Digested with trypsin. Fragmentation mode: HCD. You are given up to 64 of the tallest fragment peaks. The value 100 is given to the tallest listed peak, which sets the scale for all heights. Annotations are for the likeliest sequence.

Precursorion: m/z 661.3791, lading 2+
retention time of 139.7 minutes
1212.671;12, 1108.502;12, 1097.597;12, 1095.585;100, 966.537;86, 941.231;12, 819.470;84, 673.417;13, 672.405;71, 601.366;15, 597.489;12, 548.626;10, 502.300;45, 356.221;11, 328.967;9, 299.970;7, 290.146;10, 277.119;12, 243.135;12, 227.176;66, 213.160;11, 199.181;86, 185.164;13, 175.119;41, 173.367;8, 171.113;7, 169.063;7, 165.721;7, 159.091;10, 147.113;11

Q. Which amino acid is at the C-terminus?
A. R, arginine.

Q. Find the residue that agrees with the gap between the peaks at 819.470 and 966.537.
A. The residue matching the gap of 147.067 is phenylalanine (F), residue mass 147.068.

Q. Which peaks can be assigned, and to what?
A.
ion	m/z
AV internal	171.113
y1	175.119
VL-CO internal	185.164
a2	199.181
VL internal	213.160
b2	227.176
LE internal	243.135
EF internal	277.119
y2	290.146
b3	356.221
y4	502.300
y5	601.366
y6	672.405
y7	819.470
y8	966.537
y9	1095.585

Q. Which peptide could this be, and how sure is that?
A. LLEFFAVVLDR
Certainty: 0.99
Other contenders: none close

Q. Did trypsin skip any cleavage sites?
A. No site was missed.